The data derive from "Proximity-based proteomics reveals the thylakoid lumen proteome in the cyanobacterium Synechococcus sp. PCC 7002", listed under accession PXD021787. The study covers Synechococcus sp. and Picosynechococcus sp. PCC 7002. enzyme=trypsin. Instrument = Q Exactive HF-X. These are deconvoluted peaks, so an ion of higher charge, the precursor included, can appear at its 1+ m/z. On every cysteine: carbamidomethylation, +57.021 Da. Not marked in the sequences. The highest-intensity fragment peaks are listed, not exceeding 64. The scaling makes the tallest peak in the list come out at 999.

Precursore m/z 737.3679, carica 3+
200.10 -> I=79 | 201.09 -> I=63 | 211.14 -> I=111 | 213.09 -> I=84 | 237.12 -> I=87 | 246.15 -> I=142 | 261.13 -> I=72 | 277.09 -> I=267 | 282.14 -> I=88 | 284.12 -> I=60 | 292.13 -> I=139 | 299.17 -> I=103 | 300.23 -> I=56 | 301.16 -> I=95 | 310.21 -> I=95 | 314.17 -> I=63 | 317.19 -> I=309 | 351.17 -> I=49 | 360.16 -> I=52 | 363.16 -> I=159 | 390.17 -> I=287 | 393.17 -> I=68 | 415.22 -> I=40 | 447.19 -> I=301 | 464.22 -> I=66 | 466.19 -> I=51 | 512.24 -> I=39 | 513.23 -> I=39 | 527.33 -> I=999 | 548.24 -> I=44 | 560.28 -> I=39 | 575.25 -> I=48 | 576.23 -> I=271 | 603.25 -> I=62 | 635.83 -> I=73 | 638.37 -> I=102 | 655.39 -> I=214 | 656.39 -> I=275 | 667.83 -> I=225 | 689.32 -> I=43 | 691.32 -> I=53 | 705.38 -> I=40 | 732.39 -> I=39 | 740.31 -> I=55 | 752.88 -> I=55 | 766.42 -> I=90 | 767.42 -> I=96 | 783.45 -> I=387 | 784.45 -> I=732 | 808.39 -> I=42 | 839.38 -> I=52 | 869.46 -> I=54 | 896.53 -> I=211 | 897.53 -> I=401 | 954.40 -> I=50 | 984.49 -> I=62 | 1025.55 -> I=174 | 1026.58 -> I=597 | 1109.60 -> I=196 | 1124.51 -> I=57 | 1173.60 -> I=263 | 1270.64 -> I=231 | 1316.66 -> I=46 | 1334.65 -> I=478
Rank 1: LAETYQAVPIVADVHHN[Deamidated]GM[Oxidation]K
Conf.: 90%
Modifications: deamidation on N17 and oxidation on M19; Monoisotopic mass: 2209.0838 Da; Error: -0.9 ppm; Intensity explained: 19%; Bond coverage: 11 of 19; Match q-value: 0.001; Protein: 4-hydroxy-3-methylbut-2-en-1-yl diphosphate synthase (ferredoxin) (ispG, B1XHZ7); Residues: 91-110; Measured neutral mass: 2209.082 Da
Peak identities:
m/z 314.17: b(3)
m/z 351.17: y(3)
m/z 415.22: b(4)
m/z 466.19: y(4)
m/z 603.25: y(5)
m/z 635.83: y(12)-CH4SO 2+
m/z 667.83: y(12) 2+
m/z 689.32: b(6)-NH3
m/z 740.31: y(6)
m/z 752.88: y(14) 2+
m/z 808.39: y(15)-NH3 2+
m/z 839.38: y(7)
m/z 954.40: y(8)
m/z 1124.51: y(10)
m/z 1173.60: y(11)-CH4SO
m/z 1270.64: y(12)-CH4SO
m/z 1334.65: y(12)